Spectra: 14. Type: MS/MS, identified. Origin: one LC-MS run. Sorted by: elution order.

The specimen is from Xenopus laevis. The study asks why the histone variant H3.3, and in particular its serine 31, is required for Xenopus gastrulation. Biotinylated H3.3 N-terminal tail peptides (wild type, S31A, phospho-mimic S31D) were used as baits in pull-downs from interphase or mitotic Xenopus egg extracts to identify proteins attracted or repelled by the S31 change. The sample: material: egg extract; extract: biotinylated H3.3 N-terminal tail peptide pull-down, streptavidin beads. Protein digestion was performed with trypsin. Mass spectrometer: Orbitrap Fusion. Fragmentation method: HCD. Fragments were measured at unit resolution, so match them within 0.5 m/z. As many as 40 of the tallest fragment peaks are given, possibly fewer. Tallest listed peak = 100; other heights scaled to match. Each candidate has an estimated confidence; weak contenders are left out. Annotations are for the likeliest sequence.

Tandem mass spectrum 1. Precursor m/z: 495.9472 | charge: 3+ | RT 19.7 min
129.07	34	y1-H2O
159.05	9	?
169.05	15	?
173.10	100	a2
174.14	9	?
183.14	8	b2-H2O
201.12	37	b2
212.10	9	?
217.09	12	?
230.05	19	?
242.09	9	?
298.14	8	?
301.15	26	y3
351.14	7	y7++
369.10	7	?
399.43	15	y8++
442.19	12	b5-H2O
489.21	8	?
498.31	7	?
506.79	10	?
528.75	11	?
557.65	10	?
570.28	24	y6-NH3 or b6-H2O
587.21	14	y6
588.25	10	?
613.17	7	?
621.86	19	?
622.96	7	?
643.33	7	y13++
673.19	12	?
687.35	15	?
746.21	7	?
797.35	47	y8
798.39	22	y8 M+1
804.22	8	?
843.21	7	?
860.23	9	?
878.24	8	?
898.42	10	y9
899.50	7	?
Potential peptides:
#1 SLASTQTPLSAKPGK, 90%
Error: -0.1 ppm
Measured neutral mass: 1484.820 Da
Stretches of unproven order: S1-L2, A3-Q6, S10-K12, P13-K15

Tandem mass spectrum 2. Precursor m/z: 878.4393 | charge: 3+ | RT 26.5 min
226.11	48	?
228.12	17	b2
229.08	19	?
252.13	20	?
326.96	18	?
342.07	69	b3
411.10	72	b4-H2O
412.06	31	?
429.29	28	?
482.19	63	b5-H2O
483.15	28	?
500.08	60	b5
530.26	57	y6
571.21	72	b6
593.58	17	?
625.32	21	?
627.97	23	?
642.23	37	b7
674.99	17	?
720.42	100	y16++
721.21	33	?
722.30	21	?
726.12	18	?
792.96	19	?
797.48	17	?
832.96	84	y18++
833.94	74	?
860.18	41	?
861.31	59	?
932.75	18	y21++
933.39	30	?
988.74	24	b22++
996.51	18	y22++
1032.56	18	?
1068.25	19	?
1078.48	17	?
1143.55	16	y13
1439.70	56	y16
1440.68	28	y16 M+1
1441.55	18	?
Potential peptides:
#1 [Acetyl]-ANNSAAAQAGAPQPAQTGGGVNKPAASGK, 90%
Error: +0.3 ppm
Measured neutral mass: 2632.296 Da
Stretches of unproven order: A1-N2, S4-A5, A9-A11, P12-Q13, P14-Q16, T17-N22, P24-K29

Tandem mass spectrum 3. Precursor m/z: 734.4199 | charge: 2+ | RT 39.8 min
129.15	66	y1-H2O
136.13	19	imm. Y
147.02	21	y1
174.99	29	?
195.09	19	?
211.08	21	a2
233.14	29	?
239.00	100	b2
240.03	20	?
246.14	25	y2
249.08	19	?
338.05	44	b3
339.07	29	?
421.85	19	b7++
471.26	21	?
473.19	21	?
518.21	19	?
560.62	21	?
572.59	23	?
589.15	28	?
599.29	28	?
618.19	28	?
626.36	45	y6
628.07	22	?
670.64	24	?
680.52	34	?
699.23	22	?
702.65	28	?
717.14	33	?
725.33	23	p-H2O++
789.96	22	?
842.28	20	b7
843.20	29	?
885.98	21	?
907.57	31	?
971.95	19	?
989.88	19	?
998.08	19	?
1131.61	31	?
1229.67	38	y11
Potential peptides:
#1 THVNYVQPLVAVK, 90%
Error: +0.5 ppm
Measured neutral mass: 1466.825 Da
Stretches of unproven order: T1-H2, N4-Q7, P8-A11

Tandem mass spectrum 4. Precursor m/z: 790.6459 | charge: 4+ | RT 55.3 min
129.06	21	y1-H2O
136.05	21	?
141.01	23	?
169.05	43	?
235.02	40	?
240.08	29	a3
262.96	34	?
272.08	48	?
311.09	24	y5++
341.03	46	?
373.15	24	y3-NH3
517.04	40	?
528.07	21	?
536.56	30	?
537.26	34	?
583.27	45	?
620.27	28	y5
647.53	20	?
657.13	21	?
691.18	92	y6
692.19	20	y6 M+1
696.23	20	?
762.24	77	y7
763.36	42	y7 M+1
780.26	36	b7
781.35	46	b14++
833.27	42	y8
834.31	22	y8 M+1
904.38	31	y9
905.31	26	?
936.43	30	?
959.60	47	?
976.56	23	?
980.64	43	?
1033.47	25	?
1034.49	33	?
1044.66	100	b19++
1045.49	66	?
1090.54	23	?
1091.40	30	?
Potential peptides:
#1 AVPHVEFPQDIQAKPETAEPAAAAATENEK, 90%
Error: +0.8 ppm
Measured neutral mass: 3158.554 Da
Stretches of unproven order: A1-F7, P8-K14, P15-E19, P20-A21, T26-K30

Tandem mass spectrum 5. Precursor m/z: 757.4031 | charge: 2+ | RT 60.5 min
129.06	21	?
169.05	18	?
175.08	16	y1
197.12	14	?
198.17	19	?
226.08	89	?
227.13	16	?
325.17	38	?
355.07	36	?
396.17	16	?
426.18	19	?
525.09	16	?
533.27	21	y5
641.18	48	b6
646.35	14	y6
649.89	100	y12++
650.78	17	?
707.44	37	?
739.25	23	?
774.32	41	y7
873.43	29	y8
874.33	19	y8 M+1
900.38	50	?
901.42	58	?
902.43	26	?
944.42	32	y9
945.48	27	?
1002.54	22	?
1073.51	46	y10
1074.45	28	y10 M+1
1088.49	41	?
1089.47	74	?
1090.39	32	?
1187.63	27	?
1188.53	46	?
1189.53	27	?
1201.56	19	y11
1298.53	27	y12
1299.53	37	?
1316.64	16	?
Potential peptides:
#1 TNPQEAVQILSSAR, 99%
Error: +1.3 ppm
Measured neutral mass: 1512.792 Da
Stretches of unproven order: T1-N2, L10-A13

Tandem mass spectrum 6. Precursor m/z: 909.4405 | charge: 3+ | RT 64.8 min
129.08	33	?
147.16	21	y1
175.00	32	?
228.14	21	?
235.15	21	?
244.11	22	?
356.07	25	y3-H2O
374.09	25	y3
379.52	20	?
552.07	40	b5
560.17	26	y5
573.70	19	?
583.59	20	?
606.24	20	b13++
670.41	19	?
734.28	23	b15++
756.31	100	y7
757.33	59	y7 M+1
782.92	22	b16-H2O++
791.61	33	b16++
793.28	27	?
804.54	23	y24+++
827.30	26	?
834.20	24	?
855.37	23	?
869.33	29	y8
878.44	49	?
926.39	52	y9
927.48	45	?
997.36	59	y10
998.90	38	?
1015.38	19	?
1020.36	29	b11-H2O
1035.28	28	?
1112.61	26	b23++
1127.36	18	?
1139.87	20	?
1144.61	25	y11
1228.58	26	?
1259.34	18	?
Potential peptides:
#1 AM[Oxidation]PHVPSASGSTAQEDFAGLPVGENLK, 98%
Error: -0.8 ppm
Measured neutral mass: 2725.300 Da
Stretches of unproven order: A1-P3, H4-V5, P6-A13, Q14-E15, P21-V22, N25-L26

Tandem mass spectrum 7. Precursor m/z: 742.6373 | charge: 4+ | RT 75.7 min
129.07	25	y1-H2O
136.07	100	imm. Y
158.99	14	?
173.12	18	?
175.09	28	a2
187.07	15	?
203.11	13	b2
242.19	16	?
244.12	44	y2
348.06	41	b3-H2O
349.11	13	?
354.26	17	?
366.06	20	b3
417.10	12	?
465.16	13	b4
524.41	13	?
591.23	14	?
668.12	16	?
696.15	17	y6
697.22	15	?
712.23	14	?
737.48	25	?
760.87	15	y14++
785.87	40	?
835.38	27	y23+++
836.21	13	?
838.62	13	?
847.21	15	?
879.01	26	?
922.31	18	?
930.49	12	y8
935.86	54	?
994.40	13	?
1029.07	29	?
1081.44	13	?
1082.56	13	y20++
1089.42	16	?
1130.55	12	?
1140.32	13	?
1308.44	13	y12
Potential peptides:
#1 DSYVLLNDGNKMPVIGYGTYAPQKVPK, 90%
Error: -0.4 ppm
Measured neutral mass: 2966.520 Da
Stretches of unproven order: D1-S2, L5-N7, D8-P13, V14-I15, G16-T19, Y20-A21, P22-V25, P26-K27

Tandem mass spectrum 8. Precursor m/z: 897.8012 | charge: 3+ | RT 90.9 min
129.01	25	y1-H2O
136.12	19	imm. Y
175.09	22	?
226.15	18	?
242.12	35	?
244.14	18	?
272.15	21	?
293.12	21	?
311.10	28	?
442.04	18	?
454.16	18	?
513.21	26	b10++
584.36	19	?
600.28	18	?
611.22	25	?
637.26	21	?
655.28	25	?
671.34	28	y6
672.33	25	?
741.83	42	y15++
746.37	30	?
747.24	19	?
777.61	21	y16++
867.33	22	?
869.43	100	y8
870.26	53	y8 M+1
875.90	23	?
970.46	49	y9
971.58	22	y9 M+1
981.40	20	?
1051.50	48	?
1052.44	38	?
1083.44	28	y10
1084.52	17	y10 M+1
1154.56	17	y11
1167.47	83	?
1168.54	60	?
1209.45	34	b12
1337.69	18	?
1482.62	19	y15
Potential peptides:
#1 SAPPPYTVPDIAPGSSAITPTPDQLAK, 90%
Error: +0.5 ppm
Measured neutral mass: 2690.382 Da
Stretches of unproven order: S1-D10, P13-S16, P20-T21, P22-K27

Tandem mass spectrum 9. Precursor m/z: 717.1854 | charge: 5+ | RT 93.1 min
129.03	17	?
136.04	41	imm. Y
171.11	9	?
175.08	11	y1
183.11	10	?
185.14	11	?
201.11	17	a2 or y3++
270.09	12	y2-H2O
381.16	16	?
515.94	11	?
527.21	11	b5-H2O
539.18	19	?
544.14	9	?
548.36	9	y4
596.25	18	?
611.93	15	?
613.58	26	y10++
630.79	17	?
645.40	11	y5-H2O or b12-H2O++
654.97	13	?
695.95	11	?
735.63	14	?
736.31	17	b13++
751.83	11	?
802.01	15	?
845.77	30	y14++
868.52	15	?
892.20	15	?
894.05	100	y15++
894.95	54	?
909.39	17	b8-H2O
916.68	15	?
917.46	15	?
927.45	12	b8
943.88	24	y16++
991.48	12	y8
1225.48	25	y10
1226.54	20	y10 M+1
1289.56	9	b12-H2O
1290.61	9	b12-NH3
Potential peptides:
#1 EVSTQIRLPPGEYIIVPSTFEPHKEADFIIR, 90%
Error: -0.7 ppm
Measured neutral mass: 3580.891 Da
Stretches of unproven order: E1-L8, P9-Y13, S18-E21, P22-H23, K24-D27, F28-I30

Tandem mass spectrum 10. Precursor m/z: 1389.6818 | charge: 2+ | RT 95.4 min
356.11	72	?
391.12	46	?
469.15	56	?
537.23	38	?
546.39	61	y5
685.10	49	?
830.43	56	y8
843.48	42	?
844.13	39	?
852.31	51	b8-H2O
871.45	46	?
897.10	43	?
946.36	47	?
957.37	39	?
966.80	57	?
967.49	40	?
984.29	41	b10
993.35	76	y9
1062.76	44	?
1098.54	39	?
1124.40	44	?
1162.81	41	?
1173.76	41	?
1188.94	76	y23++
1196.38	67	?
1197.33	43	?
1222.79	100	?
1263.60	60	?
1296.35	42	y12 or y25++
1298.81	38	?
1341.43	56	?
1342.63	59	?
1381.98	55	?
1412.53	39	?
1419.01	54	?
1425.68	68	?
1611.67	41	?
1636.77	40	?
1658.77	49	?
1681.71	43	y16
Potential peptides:
#1 SVTNPEELGGLASQVTSDYGNLSVQGR, 90%
Error: +0.8 ppm
Measured neutral mass: 2777.349 Da
Stretches of unproven order: S1-N4, P5-G10, A12-D18, G20-L22, S23-R27

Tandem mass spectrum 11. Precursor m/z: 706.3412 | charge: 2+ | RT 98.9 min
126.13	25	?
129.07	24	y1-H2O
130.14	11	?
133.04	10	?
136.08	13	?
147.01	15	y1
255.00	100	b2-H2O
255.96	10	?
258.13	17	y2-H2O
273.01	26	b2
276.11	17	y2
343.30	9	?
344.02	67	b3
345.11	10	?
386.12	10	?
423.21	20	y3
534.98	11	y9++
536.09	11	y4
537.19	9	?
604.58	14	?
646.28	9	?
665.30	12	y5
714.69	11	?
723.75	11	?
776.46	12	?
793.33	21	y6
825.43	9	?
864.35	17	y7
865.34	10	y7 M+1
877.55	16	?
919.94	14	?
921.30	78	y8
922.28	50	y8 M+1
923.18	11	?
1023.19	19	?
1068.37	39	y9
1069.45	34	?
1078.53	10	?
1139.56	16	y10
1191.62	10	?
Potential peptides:
#1 [Acetyl]-TEAFGAQELFEK, 99%
Error: +0.8 ppm
Measured neutral mass: 1410.668 Da
Stretches of unproven order: T1-E2

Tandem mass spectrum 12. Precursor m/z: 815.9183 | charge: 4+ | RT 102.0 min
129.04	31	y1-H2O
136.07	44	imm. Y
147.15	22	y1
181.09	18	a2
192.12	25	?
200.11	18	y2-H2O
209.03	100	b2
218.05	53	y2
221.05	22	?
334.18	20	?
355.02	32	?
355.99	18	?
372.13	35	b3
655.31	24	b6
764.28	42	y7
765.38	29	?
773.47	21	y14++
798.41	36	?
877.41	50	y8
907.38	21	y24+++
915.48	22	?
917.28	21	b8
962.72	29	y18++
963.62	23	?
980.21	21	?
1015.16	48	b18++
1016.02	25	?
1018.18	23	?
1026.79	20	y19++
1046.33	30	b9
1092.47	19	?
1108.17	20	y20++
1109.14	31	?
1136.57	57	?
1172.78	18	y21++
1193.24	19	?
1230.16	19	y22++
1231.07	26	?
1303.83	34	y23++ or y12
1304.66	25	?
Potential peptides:
#1 AHYGLLFDEYQGLAHLEALELLSKESDAK, 99%
Error: +1.2 ppm
Measured neutral mass: 3259.644 Da
Stretches of unproven order: A1-H2, G4-L5, G12-H15, L16-A18, L19-L21, S23-D27

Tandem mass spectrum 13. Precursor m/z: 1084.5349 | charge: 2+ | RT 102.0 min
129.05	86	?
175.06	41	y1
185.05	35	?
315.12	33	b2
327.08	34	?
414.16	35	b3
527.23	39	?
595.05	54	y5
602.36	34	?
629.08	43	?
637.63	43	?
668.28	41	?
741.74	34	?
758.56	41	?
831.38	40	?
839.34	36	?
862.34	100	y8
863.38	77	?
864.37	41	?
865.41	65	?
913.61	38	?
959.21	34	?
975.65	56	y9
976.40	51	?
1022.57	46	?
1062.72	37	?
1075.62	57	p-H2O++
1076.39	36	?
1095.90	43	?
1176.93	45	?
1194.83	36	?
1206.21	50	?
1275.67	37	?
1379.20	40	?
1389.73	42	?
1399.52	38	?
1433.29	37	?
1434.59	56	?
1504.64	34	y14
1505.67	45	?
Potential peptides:
#1 QWVSYAESELLPAVYGAER, 99%
Error: -1.5 ppm
Measured neutral mass: 2167.055 Da
Stretches of unproven order: Q1-W2, S4-Y5, A6-L10, P12-V14, Y15-E18

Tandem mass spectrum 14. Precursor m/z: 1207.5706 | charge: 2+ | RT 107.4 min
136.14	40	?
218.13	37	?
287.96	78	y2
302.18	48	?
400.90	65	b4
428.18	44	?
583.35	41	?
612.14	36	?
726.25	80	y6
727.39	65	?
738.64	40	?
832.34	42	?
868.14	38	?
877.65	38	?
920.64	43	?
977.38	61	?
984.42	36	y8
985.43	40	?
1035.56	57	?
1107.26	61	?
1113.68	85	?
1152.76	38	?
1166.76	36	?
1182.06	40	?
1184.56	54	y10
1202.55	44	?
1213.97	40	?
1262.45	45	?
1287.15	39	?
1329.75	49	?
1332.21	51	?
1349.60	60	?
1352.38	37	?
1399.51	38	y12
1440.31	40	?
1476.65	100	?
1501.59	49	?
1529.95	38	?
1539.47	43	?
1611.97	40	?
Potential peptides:
#1 [Acetyl]-ADDGEQQQTTNTVEEPLDLIR, 90%
Error: +0.9 ppm
Measured neutral mass: 2413.127 Da
Stretches of unproven order: A1-G4, E5-T9, T10-N11, T12-V13, P16-L19, I20-R21